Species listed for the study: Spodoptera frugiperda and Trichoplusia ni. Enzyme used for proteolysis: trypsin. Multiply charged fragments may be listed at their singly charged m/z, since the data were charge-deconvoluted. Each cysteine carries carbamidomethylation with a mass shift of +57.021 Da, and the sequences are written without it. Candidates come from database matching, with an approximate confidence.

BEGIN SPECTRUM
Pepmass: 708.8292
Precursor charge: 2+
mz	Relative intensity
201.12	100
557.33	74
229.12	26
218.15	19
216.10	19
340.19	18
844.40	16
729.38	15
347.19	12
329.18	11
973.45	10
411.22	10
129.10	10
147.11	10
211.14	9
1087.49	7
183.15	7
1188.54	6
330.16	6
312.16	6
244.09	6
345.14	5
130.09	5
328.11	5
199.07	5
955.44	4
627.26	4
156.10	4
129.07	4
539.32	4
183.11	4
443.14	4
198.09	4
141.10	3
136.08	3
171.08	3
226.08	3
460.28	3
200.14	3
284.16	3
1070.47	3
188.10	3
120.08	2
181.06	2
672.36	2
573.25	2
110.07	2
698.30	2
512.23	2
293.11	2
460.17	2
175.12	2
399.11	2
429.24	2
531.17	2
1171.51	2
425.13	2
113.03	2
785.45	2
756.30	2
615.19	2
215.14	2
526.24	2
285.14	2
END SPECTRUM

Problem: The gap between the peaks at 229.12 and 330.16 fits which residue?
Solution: Peak-to-peak difference 101.04; matches threonine (T), residue mass 101.05.

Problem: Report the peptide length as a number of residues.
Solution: Residue count: 13.

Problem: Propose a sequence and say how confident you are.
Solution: DITNEDGDPLEAK (0.99)

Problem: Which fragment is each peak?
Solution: y1 = 147.11, y2 = 218.15, y3 = 347.19, y4 = 460.28, y5 = 557.33, y6 = 672.36, y7 = 729.38, y8 = 844.40, y9 = 973.45, y10 = 1087.49, y11 = 1188.54, b2 = 229.12, b3 = 330.16, b5 = 573.25, b10 = 1070.47, y1-H2O = 129.10, y1-NH3 = 130.09, y2-H2O = 200.14, y3-H2O = 329.18, y5-H2O = 539.32, y9-H2O = 955.44, y11-NH3 = 1171.51, b3-H2O = 312.16, a2 = 201.12, int(PL-CO) = 183.15, int(TN-CO) = 188.10, int(TN-H2O) = 198.09, int(PL) = 211.14, int(IT) = 215.14, int(TN) = 216.10, int(NE-H2O) = 226.08, int(NE) = 244.09, int(PLE) = 340.19, int(TNE) = 345.14, int(PLEA) = 411.22, int(TNED) = 460.17

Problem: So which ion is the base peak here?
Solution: For m/z 201.12, the assignment is a2: the first 2 residues (DI), charge 1+, minus CO.

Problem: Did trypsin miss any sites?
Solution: Missed cleavages: none.

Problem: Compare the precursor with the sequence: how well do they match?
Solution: The deviation from the calculated m/z of 708.8281 is +1.6 ppm.